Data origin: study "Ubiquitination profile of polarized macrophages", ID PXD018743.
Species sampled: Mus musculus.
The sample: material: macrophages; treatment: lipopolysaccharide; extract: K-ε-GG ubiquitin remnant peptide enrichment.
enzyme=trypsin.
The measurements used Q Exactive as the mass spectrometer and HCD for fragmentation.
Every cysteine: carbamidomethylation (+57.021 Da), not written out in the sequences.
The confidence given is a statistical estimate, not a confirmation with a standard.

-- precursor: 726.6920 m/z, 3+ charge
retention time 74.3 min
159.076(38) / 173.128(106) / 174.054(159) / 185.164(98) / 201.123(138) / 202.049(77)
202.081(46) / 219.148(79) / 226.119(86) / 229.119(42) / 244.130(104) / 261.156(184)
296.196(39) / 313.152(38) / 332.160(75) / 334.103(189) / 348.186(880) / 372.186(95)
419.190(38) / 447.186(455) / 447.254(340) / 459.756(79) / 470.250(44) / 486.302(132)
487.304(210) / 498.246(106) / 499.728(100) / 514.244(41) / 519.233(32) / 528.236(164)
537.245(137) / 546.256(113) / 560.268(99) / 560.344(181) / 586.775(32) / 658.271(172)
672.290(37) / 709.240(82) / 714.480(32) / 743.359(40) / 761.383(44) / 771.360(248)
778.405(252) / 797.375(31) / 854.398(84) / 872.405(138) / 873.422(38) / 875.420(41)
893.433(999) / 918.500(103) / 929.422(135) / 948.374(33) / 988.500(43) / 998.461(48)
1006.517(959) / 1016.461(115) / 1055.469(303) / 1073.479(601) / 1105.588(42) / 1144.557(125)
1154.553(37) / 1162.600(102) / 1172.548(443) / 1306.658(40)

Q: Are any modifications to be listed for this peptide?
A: Yes: dioxidation on W14.

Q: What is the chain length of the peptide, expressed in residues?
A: A total of 19 residues.

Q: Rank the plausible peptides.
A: VFNHCLTGSGVIDW[+31.9898]LVSNK, 0.90

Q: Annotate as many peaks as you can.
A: 261.156 is y2; 348.186 is y3; 447.254 is y4; 560.344 is y5; 778.405 is y6; 893.433 is y7; 1006.517 is y8; 1105.588 is y9; 1162.600 is y10; 1306.658 is y12; 498.246 is b4; 658.271 is b5; 771.360 is b6; 872.405 is b7; 929.422 is b8; 1016.461 is b9; 1073.479 is b10; 537.245 is b10++; 1172.548 is b11; 586.775 is b11++; 244.130 is y2-NH3; 761.383 is y6-NH3; 875.420 is y7-H2O; 988.500 is y8-H2O; 854.398 is b7-H2O; 998.461 is b9-H2O; 499.728 is b9-H2O++; 1055.469 is b10-H2O; 528.236 is b10-H2O++; 1154.553 is b11-H2O; 219.148 is a2; 470.250 is a4; 743.359 is a6; 1144.557 is a11; 159.076 is TG internal; 201.123 is ID-CO internal; 202.081 is SN internal; 229.119 is ID internal; 332.160 is W[+31.9898]L internal; 334.103 is DW[+31.9898] internal; 447.186 is IDW[+31.9898] internal; 546.256 is VIDW[+31.9898] internal; 560.268 is IDW[+31.9898]L internal

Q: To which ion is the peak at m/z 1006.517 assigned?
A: That peak, m/z 1006.517, is y8: the last 8 residues (IDWLVSNK), charge 1+.